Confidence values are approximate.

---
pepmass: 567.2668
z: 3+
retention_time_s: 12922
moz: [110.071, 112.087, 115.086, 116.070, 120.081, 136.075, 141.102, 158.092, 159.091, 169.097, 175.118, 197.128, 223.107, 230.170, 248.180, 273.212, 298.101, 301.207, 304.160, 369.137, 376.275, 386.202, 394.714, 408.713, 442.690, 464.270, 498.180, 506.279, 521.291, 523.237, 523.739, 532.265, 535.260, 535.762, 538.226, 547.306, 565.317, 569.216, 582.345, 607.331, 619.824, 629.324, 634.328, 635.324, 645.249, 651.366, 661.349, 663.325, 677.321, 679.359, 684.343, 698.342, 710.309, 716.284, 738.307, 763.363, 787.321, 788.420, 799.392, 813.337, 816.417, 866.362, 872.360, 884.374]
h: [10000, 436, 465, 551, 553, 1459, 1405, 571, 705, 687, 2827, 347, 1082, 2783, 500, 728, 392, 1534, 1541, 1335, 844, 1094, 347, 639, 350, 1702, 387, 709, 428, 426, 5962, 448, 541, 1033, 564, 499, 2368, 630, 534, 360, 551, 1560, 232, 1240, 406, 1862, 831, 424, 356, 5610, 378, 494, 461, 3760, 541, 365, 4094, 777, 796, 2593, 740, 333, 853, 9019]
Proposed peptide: (tmt)-AYTNHPAFAEAEGA plus a sodium ion in place of a proton (+21.982 Da), site not determined, 0.90
Source protein: Flagellar radial spoke protein 3 (RSP3, P12759) | Position in protein: 503-516 | Protein's organism: Chlamydomonas reinhardtii | Precursor neutral mass: 1698.779 Da
Fragment matches:
y3: 298.101
y4: 369.137
y5: 498.180
y6: 569.216
y7: 716.284
y8: 787.321
y9: 884.374
b1: 301.207
b2: 464.270
b3: 565.317
b4: 679.359
b5: 816.417
b5^2+: 408.713
y9-18: 866.362
b3-18: 547.306
b4-18: 661.349
b5-17: 799.392
a1: 273.212
a4: 651.366
a5: 788.420
int PA-28: 141.102
int PA: 169.097
Imm-H: 110.071
Imm-F: 120.081
Imm-Y: 136.075
whole tag: 230.170

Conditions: The origin of the sample is Chlamydomonas reinhardtii. Recorded for this sample: method: TMT 6-plex, Q Exactive Plus. Peptides were produced with trypsin as the protease. Fragmentation method: HCD.